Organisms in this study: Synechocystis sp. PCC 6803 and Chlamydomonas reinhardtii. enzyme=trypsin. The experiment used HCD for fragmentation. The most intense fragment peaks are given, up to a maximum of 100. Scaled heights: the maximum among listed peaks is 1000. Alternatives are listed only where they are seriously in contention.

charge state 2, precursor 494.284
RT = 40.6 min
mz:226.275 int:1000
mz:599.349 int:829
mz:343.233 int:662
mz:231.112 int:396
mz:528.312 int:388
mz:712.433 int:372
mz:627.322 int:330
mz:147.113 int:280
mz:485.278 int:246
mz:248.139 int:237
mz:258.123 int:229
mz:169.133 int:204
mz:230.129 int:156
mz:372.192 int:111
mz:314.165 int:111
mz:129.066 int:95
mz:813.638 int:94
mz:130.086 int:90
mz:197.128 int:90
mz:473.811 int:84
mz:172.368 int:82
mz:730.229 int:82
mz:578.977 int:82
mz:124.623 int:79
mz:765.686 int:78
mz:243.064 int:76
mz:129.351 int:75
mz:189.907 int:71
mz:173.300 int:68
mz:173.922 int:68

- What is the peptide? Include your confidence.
  - QFIAGQPVK 99%

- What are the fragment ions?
  147.113 -> y1; 343.233 -> y3; 528.312 -> y5; 599.349 -> y6; 712.433 -> y7; 130.086 -> y1-NH3; 258.123 -> b2-H2O; 372.192 -> b3-NH3; 627.322 -> b6-H2O; 248.139 -> a2; 485.278 -> precursor-H2O++; 129.066 -> AG internal; 169.133 -> PV-CO internal; 197.128 -> PV internal

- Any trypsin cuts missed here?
  No site was missed.